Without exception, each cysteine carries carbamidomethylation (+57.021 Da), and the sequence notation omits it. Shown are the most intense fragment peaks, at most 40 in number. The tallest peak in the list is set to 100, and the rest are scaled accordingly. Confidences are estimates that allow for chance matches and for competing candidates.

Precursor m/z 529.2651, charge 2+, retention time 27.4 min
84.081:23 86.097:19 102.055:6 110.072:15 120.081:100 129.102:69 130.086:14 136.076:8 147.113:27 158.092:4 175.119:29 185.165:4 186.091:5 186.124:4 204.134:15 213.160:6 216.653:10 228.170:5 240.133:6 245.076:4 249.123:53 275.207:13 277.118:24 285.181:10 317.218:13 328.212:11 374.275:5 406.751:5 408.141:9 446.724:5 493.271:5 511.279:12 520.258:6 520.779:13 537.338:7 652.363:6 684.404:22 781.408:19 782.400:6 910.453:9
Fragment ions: 84.081 [Imm-K-NH3], 102.055 [Imm-E], 120.081 [Imm-F], 129.102 [y1-H2O], 130.086 [y1-NH3], 136.076 [Imm-Y], 147.113 [y1], 228.170 [internal VK], 245.076 [internal ED], 249.123 [a2], 275.207 [y2], 277.118 [b2], 374.275 [y3], 408.141 [internal EDY], 446.724 [y7-H2O²⁺], 520.258 [precursor-H2O²⁺], 537.338 [y4], 652.363 [y5], 781.408 [y6], 910.453 [y7]
Top hit: FEEDYVKK, probability 0.99
Modifications: none
Molecular formula: C49H72N10O16
Calculated monoisotopic mass: 1056.5128 Da
Intensity explained: 66%
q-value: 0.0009
Observed mass: 1056.516 Da
Order not fixed by the main ion series: none

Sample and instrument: Origin (species): Mus musculus. Experimental condition: strain: C57BL/6; material: jejunum enterocytes. Digested with trypsin. Fragmentation by HCD.